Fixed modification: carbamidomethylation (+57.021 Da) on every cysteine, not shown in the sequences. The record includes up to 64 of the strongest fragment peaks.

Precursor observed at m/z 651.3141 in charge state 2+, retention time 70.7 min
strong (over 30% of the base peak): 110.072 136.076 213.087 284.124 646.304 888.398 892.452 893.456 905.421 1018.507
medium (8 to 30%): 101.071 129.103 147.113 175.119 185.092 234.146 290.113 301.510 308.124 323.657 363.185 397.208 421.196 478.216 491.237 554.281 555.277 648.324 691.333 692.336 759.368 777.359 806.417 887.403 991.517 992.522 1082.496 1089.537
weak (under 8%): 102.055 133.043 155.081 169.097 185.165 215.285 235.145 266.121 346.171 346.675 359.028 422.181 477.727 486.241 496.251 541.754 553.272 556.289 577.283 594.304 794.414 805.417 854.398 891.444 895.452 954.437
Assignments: 147.113 y1 +K | 234.146 y2 +S | 363.185 y3 +E | 478.216 y4 +D | 577.283 y5 +V | 648.324 y6 +A | 777.359 y7 +E | 905.421 y8 +Q | 1018.507 y9 +L | 1089.537 y10 +A | 213.087 b2 +DP | 284.124 b3 +A | 397.208 b4 +L | 129.103 y1-H2O | 887.403 y8-H2O | 888.398 y8-NH3 | 185.092 a2 | 101.071 imm Q | 102.055 imm E
Match: DPALQEAVDESK
Reliability: 0.99
Modifications: none
Elemental formula: C54H88N14O23
Theoretical neutral mass: 1300.6147 Da
Precursor error: -0.8 ppm
Share of listed intensity explained: 42%
Bond coverage: 10 of 11
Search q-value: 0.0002
Taxon: Gallus gallus
Order not fixed by the main ion series: D1-P2

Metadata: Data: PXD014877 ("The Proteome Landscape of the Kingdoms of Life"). Experimental condition: organism: Gallus gallus; fraction: high-pH fraction 7. The proteins were cleaved with trypsin. Fragmentation by HCD; spectra measured on Q Exactive.